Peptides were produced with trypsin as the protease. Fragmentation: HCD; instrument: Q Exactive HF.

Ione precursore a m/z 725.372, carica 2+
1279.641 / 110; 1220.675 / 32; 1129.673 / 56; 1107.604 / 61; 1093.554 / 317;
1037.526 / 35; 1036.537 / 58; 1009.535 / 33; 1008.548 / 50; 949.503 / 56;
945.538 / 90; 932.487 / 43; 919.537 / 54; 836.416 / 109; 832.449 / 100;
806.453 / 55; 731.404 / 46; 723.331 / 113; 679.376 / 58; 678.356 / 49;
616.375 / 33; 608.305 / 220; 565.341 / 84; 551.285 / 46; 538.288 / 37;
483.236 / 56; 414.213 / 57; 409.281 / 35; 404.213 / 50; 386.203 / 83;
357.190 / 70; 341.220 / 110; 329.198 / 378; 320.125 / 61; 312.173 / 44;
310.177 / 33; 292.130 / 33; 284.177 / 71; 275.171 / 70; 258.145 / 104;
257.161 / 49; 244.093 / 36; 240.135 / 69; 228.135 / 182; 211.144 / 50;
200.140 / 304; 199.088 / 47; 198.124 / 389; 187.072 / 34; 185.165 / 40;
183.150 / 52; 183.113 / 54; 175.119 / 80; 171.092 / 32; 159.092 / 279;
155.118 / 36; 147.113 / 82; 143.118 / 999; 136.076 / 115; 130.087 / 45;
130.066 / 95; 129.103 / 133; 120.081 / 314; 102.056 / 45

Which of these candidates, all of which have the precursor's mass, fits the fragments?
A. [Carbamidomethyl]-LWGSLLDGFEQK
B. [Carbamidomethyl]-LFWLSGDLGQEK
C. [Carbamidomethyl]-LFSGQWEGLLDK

A = [Carbamidomethyl]-LWGSLLDGFEQK.

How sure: 90%
Identified fragments:
imm(E): 102.056
imm(F): 120.081
y1-H2O: 129.103
y1-NH3: 130.087
a1: 143.118
y1: 147.113
imm(W): 159.092
y2-H2O: 257.161
y2-NH3: 258.145
y2: 275.171
int DGF: 320.125
a2: 329.198
b2: 357.190
y3-H2O: 386.203
y3: 404.213
b3: 414.213
b4-H2O: 483.236
y4: 551.285
y5: 608.305
y6: 723.331
y7: 836.416
y8-NH3: 932.487
y8: 949.503
y9: 1036.537
y10: 1093.554
y11: 1279.641